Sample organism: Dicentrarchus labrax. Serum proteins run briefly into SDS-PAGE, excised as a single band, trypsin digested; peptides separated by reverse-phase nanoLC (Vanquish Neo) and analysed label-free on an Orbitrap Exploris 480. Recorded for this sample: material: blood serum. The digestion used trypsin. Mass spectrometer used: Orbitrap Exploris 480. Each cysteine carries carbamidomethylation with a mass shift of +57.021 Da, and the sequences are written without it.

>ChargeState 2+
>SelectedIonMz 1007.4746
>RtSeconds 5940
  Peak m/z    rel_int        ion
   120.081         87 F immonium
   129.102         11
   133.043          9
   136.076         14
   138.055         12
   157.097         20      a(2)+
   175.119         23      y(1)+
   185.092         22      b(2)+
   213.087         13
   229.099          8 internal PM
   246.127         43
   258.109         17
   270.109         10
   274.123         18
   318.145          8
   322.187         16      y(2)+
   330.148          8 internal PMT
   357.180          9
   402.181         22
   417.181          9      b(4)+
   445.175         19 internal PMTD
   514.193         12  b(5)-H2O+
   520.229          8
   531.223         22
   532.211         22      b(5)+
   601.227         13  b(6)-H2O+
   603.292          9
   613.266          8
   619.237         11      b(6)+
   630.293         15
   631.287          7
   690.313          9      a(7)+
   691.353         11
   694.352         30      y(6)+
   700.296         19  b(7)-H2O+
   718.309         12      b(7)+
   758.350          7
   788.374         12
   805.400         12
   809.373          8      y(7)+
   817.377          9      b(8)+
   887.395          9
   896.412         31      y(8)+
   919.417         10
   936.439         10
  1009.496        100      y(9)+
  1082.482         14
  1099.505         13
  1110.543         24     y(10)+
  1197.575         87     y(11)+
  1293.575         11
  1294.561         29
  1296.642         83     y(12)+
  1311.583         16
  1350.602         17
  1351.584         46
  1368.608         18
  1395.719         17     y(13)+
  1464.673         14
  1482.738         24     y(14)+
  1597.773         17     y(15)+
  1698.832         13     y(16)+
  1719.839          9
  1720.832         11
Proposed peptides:
  SPMTDSVVSTISDATAEFR | firm, 99%
Mods: none
Calculated monoisotopic mass: 2012.9361 Da
Matched intensity: 59%
Protein: Apolipoprotein A-I (LOC127362115, A0A8P4GDQ8)
Species: Dicentrarchus labrax
Measured neutral mass: 2012.935 Da